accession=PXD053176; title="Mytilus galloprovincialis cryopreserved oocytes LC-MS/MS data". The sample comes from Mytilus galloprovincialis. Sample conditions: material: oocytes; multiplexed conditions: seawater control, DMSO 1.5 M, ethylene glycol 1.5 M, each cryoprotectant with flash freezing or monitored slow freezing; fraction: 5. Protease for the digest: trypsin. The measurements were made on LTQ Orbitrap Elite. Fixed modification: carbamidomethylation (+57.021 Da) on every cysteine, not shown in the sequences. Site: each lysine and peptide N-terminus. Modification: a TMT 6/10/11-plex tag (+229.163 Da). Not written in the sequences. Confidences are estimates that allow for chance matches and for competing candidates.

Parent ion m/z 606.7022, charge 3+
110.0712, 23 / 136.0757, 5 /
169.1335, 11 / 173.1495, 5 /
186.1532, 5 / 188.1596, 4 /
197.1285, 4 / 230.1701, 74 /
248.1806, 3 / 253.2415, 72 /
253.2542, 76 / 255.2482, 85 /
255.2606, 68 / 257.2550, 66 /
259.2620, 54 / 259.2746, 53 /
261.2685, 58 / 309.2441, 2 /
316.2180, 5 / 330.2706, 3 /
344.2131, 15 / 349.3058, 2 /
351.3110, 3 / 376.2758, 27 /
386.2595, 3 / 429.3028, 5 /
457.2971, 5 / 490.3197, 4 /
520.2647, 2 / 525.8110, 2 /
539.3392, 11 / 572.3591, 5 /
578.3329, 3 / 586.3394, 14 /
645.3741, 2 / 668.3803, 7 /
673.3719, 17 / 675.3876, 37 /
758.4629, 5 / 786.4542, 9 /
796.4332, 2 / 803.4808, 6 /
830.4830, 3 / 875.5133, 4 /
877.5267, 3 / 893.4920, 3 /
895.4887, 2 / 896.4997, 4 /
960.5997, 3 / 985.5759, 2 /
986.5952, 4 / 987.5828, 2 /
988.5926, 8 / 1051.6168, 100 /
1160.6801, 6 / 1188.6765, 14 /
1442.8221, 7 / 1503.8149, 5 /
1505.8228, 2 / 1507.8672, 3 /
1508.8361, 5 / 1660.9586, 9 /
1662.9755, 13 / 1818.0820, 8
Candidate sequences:
1) NLESLKPSDK 0.90
Error: -1.1 ppm
Neutral mass: 1817.085 Da
Residues the ladder does not order: S8-D9
Matched peaks:
mz,ion
230.17,tag ion
675.39,y4
376.28,y1
673.37,b4
344.21,b1
586.34,b3
786.45,b5
1818.08,p
1442.82,b9
758.46,a5
316.22,a1
429.30,a2
572.36,b6(2+)
457.30,b2
578.33,y3
645.37,a4